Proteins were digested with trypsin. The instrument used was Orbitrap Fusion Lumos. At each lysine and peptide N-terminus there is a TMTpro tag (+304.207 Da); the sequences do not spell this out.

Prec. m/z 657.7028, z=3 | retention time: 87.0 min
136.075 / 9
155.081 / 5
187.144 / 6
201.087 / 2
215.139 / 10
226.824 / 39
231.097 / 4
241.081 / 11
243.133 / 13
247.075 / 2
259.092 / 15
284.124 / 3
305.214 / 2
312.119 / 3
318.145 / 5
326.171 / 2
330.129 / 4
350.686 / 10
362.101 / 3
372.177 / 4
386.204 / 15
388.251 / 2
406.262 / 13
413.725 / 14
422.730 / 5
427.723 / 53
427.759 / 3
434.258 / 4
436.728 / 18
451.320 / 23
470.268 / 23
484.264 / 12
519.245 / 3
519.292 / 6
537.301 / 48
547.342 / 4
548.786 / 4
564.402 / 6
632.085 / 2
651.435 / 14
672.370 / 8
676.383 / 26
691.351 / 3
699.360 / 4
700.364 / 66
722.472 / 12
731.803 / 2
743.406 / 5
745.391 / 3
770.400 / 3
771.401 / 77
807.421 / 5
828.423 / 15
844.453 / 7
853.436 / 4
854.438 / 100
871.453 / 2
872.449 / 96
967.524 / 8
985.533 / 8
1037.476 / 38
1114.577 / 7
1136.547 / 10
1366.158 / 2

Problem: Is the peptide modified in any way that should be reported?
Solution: No reportable modification.

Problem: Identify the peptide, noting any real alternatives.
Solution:
* ELEMDDVIASLK: 99%

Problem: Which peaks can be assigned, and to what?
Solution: 305.214 (intact tag); 406.262 (a1); 434.258 (b1); 451.320 (y1); 547.342 (b2); 564.402 (y2); 651.435 (y3); 676.383 (b3); 722.472 (y4); 807.421 (b4); 1037.476 (b6); 1136.547 (b7)

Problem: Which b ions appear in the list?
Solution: b1, b2, b3, b4, b6 and b7.